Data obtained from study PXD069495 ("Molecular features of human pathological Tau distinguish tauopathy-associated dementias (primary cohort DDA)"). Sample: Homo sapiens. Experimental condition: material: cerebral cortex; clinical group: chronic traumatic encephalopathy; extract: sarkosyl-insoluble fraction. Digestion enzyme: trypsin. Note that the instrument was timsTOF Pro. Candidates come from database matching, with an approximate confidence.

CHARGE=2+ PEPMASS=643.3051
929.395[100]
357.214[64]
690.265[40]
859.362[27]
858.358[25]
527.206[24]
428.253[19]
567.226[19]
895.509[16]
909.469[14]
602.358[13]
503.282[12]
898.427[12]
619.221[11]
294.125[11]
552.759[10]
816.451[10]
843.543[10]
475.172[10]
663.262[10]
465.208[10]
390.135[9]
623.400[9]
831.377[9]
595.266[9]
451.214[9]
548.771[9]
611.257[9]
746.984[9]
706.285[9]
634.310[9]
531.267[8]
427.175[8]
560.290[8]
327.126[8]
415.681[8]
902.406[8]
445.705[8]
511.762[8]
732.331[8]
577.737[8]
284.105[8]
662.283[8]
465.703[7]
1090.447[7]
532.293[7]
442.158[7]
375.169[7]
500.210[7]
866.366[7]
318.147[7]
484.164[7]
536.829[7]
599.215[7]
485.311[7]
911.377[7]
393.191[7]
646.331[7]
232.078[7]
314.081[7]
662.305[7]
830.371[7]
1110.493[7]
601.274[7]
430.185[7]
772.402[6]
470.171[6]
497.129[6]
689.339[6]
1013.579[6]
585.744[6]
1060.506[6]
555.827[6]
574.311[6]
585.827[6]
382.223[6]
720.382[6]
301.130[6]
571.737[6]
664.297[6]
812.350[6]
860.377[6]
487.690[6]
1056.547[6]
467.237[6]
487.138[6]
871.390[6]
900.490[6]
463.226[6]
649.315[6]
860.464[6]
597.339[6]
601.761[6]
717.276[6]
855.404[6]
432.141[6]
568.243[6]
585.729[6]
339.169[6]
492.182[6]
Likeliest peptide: YHC[Propionamide]SGAPAAPLQ
Conf.: 99%
Chemical formula: C56H84N16O17S
Theoretical neutral mass: 1284.5921 Da
Share of listed intensity explained: 30%
Cleavages seen: 6 of 11
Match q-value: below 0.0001
Species: Homo sapiens
Observed mass: 1284.596 Da
Peptide ends: one end was not made by the enzyme
Fragment ions: y3+ (357.214), y4+ (428.253), b2+ (301.130), b3+ (475.172), b5+ (619.221), b6+ (690.265), b8+ (858.358), b9+ (929.395), b9++ (465.208), y11-H2O++ (552.759), b9-H2O+ (911.377)